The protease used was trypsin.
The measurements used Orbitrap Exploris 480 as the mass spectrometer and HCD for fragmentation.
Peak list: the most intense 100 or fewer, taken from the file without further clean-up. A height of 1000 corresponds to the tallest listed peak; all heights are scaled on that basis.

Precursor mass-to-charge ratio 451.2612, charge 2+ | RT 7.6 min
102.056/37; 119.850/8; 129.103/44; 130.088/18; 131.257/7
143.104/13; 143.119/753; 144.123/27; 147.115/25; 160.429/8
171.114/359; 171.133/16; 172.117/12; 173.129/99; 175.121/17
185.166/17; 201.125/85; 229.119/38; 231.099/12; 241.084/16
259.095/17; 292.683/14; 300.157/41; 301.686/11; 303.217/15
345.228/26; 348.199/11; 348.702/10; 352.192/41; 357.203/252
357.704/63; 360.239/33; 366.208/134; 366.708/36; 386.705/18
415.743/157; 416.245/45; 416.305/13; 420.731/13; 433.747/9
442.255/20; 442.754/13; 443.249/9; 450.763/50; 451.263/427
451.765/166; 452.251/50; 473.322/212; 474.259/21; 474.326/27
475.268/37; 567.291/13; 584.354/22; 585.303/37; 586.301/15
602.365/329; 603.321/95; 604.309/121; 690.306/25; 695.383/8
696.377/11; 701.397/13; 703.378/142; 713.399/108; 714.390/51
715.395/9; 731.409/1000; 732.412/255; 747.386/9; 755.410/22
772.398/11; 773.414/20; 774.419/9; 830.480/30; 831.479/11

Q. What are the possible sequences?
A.
1. AVEEGLRK - 99%

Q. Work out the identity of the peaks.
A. {"102.056": "E immonium", "129.103": "y1-H2O", "130.088": "y1-NH3", "143.119": "a2", "144.123": "a2 iso1", "147.115": "y1", "171.114": "b2", "172.117": "b2 iso1", "201.125": "internal VE-CO", "229.119": "internal VE", "231.099": "internal EE-CO", "241.084": "internal EE-H2O", "259.095": "internal EE", "292.683": "y5-H2O 2+", "300.157": "b3", "301.686": "y5 2+", "303.217": "y2", "357.203": "y6-H2O 2+", "357.704": "y6-H2O 2+ iso1", "366.208": "y6 2+", "366.708": "y6 2+ iso1", "415.743": "y7 2+", "416.245": "y7 2+ iso1", "442.255": "prec-H2O 2+", "442.754": "prec-H2O 2+ iso1", "451.263": "prec 2+", "451.765": "prec 2+ iso1", "473.322": "y4", "474.326": "y4 iso1", "584.354": "y5-H2O", "602.365": "y5", "713.399": "y6-H2O", "731.409": "y6", "732.412": "y6 iso1", "755.410": "b7", "830.480": "y7", "831.479": "y7 iso1"}

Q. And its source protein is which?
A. DUF1640 domain-containing protein (SAMN02745219_02317, A0A1M6IH88, Desulfofundulus thermosubterraneus), residues 72 to 79.

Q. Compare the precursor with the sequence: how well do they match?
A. Since the calculated m/z is 451.2587, the error works out to +5.5 ppm.

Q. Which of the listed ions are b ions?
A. b2, b3 and b7.

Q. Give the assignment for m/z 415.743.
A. The m/z 415.743 peak is y7 2+, meaning the last 7 residues (VEEGLRK), charge 2+.